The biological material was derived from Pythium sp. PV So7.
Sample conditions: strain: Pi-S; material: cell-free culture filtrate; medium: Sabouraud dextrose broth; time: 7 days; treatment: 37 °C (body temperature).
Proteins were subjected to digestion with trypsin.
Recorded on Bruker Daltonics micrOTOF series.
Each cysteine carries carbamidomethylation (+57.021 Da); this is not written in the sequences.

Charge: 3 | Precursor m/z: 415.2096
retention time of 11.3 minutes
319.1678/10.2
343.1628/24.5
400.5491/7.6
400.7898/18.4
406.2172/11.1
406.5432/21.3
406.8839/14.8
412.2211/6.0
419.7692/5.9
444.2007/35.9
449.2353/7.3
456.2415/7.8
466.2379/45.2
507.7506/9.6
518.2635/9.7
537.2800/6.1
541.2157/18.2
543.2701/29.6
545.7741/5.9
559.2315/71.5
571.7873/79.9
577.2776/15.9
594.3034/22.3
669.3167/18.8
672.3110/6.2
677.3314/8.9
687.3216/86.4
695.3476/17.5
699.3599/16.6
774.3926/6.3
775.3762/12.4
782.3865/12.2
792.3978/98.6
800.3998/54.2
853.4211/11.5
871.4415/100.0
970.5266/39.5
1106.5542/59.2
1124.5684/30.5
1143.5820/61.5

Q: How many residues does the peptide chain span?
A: 11 amino acid residues.

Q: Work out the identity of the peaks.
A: 559.2315 is y4, 687.3216 is y5, 871.4415 is y7, 970.5266 is y8, 543.2701 is y9^2+, 571.7873 is y10^2+, 444.2007 is b5, 800.3998 is b8, 541.2157 is y4-H2O, 669.3167 is y5-H2O, 782.3865 is y6-H2O, 853.4211 is y7-H2O, 1124.5684 is y10-H2O, 343.1628 is internal GDVA

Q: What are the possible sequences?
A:
  TGDVALKDCHK	confident

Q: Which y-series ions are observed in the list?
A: y4, y5, y7, y8, y9 and y10.

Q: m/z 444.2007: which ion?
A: What appears at m/z 444.2007 is b5, namely the first 5 residues (TGDVA), charge 1+.

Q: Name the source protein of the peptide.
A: Mucin-like protein (P43SY_001114, A0AAD5LNI3, Pythium insidiosum), residues 166 to 176.